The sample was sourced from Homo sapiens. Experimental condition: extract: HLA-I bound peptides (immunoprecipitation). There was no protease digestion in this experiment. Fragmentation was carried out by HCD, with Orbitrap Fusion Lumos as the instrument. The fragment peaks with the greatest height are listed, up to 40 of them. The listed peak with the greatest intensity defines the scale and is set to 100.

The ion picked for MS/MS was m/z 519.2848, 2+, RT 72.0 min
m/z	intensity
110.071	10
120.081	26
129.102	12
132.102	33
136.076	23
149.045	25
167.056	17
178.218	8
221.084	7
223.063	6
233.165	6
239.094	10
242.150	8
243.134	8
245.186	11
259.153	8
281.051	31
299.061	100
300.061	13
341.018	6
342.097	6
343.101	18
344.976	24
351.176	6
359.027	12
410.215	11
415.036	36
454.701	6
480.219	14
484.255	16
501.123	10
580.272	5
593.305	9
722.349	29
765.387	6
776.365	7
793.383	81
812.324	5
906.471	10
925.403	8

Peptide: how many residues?
Residues: 9.

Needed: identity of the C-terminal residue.
Residue: leucine or isoleucine (L/I).

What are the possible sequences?
NVHELEALL
Confidence: 99%

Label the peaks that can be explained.
793.38	b7
132.10	y1
722.35	b6
480.22	b4
245.19	y2
906.47	b8
110.07	immonium H
593.31	b5
776.37	b7-NH3
765.39	a7
351.18	b3